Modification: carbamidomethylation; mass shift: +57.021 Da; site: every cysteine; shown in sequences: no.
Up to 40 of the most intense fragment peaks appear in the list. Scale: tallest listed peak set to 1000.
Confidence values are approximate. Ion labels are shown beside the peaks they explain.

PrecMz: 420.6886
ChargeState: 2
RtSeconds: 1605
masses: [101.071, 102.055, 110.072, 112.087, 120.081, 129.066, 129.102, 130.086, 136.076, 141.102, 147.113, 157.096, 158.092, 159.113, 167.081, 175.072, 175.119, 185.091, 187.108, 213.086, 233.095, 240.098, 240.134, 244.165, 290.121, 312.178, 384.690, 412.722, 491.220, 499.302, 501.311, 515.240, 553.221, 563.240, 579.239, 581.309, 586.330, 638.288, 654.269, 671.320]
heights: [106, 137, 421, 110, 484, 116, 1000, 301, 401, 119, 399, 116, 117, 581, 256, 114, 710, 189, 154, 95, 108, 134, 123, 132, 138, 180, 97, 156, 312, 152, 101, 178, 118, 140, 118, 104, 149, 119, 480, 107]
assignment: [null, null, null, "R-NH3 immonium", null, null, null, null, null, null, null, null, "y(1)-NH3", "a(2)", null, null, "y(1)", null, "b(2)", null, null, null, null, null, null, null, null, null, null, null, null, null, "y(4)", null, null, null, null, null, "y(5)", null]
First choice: SVTMSCR
Confidence in the match: moderate, 80%
Could also be: something else (very weak, 20%)

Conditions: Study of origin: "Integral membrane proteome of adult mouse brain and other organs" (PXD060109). Sample from Mus musculus. Recorded for this sample: genotype: wild type; material: forebrain; extract: integral membrane fraction (carbonate-extracted); time: adult. Protease used: trypsin.